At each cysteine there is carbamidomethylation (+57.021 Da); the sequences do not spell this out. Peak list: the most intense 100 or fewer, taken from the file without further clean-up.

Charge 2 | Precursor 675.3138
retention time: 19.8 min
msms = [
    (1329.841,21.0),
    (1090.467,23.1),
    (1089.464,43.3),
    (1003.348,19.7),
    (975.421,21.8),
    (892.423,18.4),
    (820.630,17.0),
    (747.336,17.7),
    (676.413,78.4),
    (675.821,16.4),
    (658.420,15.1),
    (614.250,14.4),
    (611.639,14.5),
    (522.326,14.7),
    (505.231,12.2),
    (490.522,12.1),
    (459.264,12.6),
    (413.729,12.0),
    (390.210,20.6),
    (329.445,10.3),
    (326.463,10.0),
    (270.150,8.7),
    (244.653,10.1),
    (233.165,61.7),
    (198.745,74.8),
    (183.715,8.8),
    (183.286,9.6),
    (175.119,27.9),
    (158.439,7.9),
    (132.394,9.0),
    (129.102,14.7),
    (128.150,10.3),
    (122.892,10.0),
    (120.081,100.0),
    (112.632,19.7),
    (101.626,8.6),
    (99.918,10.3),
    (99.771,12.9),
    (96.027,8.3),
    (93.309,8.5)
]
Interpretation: FINNNNQDQSR (prob. 99%)
Mods: none | Precursor error: +0.8 ppm | Explained intensity: 39% | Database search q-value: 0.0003 | Residues whose order the peaks leave open: F1-I2, N6-Q7, Q9-S10
What each peak is:
* 175.119 = y1 +R
* 390.210 = y3 +QS
* 505.231 = y4 +D
* 747.336 = y6 +NQ
* 975.421 = y8 +NN
* 1089.464 = y9 +N
* 233.165 = a2
* 120.081 = imm. F
* 1090.467 = y9 iso1

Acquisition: Organism of origin: Schistosoma mansoni. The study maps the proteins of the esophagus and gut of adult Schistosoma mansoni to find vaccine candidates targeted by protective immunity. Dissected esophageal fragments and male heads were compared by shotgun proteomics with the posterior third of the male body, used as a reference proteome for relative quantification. Recorded for this sample: material: esophageal fragment; time: adult, 45 days after mouse infection. Proteins were cut into peptides with trypsin.